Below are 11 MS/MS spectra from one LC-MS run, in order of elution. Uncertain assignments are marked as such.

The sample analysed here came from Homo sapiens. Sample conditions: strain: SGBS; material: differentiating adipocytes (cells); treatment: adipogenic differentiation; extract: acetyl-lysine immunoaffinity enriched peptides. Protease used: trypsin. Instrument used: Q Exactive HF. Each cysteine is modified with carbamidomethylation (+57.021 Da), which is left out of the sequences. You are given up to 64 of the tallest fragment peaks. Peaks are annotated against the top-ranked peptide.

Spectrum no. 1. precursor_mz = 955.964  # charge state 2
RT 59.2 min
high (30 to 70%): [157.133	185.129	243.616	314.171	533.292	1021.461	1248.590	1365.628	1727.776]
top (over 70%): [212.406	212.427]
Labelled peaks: a2 at 157.133, b2 at 185.129, b3 at 314.171, y4 at 533.292, y8 at 1021.461, y10 at 1248.590
Sequences that fit:
  IAEFTTNLTEEEEK[Acetyl]SK (strong)
Bond coverage: 5 of 15 | Protein's organism: Homo sapiens

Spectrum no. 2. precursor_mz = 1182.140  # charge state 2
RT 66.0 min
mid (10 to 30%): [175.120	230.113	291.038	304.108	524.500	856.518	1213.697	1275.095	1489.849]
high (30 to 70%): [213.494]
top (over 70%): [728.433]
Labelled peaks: y1 at 175.120, TQ internal at 230.113, y6 at 728.433, y10 at 1213.697, y12 at 1489.849
Sequences that fit:
  GVTQFGNK[Acetyl]YIQQTKPLTLER (moderate)
  [Acetyl]-GVTQFGNKYIQQTKPLTLER (very weak)
The peaks do not settle the modification site.
Protein's organism: Homo sapiens

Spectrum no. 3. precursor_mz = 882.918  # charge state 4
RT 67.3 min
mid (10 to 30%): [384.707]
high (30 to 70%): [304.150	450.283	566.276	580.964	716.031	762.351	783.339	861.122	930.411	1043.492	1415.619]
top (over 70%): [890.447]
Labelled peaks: y3 at 450.283, b7 at 783.339, y7 at 890.447, b8 at 930.411, b9 at 1043.492
Sequences that fit:
  HISEGCVFIYCQVGEKPYWK[Acetyl]DPNNDFRK (very weak)
  HISEGCVFIYCQVGEK[Acetyl]PYWKDPNNDFRK (very weak)
The peaks do not settle the modification site.

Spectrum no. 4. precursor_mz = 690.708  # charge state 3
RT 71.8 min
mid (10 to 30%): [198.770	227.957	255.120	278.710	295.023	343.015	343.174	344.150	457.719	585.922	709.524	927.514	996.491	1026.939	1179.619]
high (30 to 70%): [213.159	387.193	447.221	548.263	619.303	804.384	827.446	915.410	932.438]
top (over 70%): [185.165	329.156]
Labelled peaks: a2 at 185.165, b2 at 213.159, y3-17 at 387.193, y9-18^2+ at 457.719, y5 at 548.263, y6 at 619.303, y8 at 804.384, b7 at 827.446, y9-17 at 915.410, y9 at 932.438
Sequences that fit:
  VLVEDTK[Acetyl]VLVQNAAGSQEK (strong)
Bond coverage: 6 of 18 | Protein's organism: Homo sapiens

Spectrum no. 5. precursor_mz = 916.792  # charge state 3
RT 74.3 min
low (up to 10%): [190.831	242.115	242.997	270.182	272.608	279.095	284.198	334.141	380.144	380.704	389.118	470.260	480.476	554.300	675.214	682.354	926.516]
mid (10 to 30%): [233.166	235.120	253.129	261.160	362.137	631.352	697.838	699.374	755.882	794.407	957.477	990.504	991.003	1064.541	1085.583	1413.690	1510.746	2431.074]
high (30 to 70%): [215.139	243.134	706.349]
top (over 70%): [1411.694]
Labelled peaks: a2 at 215.139, b2 at 243.134, K[Acetyl]V internal at 270.182, YD internal at 279.095, LK[Acetyl] internal at 284.198, FGE internal at 334.141, YDT internal at 380.144, GELK[Acetyl] internal at 470.260, y6 at 631.352, y12-17^2+ at 697.838, y12^2+ at 706.349, y13^2+ at 755.882, y7 at 794.407, y8 at 957.477, y17^2+ at 990.504, y17^2+ M+1 at 991.003, y9 at 1085.583, y12 at 1411.694, y13 at 1510.746
Sequences that fit:
  IEYDTFGELK[Acetyl]VPNDKYYGAQTVR (strong)
Bond coverage: 8 of 22 | Protein's organism: Homo sapiens

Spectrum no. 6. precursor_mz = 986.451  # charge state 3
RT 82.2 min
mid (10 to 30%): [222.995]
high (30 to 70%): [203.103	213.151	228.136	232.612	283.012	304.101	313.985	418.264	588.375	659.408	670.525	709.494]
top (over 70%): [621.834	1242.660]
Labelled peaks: VAG internal at 228.136, y3 at 418.264, y5 at 588.375, y13^2+ at 621.834, y6 at 659.408, y13 at 1242.660
Sequences that fit:
  MTEEPLMCAYCVTEPGAGSDVAGIK[Acetyl]TK (weak)
  MTEEPLMCAYCVTEPGAGSDVAGIKTK[Acetyl] (very weak)
The peaks do not settle the modification site.

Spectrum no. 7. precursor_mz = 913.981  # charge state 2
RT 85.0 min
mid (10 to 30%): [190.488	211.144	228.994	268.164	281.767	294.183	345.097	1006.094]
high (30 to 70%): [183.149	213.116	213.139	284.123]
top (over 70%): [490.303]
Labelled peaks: PLG internal at 268.164, b3 at 284.123, y2 at 294.183, y4 at 490.303
Sequences that fit:
  ADPLGLEAEK[Acetyl]DGVPVFK (weak)

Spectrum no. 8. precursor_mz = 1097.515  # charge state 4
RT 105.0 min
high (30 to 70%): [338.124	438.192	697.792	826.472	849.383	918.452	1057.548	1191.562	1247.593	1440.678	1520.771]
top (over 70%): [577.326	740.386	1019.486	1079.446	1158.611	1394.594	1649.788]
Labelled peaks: y5 at 577.326, b12^2+ at 697.792, y6 at 740.386, b7 at 849.383, y14^2+ at 918.452, y16^2+ at 1019.486, y8 at 1057.548, b9 at 1079.446, y9 at 1158.611, b12 at 1394.594, y24^2+ at 1440.678, y12 at 1520.771, y13 at 1649.788
Sequences that fit:
  EALKDEYDDLSDLTAAQQETLSDWESQFTFK[Acetyl]YHHVGK (strong)
Bond coverage: 12 of 36 | Protein's organism: Homo sapiens

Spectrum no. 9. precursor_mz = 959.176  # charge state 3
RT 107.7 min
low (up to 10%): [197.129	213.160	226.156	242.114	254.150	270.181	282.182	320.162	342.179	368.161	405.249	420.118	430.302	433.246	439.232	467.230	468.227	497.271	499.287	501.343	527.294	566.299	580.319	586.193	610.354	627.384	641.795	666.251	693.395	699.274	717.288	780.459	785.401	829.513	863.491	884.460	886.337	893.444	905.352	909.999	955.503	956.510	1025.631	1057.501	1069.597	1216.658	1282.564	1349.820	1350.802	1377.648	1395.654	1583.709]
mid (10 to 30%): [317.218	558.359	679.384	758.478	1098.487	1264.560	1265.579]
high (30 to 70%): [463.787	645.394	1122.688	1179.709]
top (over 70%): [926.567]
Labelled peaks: PV internal at 197.129, b2 at 213.160, GPV internal at 254.150, b3 at 270.181, PAI internal at 282.182, y2 at 317.218, VGY internal at 320.162, GYF internal at 368.161, a4 at 405.249, SGCD internal at 420.118, y3 at 430.302, b4 at 433.246, y9^2+ at 463.787, VGYF internal at 467.230, PAISGA internal at 497.271, y4 at 501.343, y5 at 558.359, b5 at 580.319, y6-18 at 627.384, y6 at 645.394, b6 at 679.384, y7 at 758.478, y8 at 829.513, y9 at 926.567, y10 at 1025.631, b10 at 1098.487, y11 at 1122.688, y12 at 1179.709, b12-18 at 1264.560, b12 at 1282.564, y14 at 1349.820, b13-18 at 1377.648, b13 at 1395.654, b15 at 1583.709
Sequences that fit:
  IVGYFVSGCDPSIMGIGPVPAISGALK[Acetyl]K (very strong)
Bond coverage: 21 of 27 | Protein's organism: Homo sapiens

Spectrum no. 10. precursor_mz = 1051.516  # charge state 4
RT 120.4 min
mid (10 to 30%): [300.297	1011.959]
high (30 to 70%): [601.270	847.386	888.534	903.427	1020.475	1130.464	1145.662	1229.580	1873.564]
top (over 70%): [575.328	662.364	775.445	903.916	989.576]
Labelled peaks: y5 at 575.328, y6 at 662.364, y7 at 775.445, y8 at 888.534, b15^2+ at 903.427, y9 at 989.576, b17-17^2+ at 1011.959, b17^2+ at 1020.475, y11 at 1145.662
Sequences that fit:
  ELEEQHGIHCNMTLLFSFAQAVACAEAGVTLISPFVGR (weak)

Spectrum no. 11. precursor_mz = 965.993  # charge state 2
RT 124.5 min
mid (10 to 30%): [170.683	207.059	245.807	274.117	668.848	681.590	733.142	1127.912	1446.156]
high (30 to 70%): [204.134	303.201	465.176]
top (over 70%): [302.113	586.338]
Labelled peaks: y2 at 204.134, a2 at 274.117, b2 at 302.113, y3 at 303.201, b3 at 465.176, y5 at 586.338
Sequences that fit:
  DWYVYAFLSSLPWVGK (strong)
Bond coverage: 5 of 15 | Protein's organism: Homo sapiens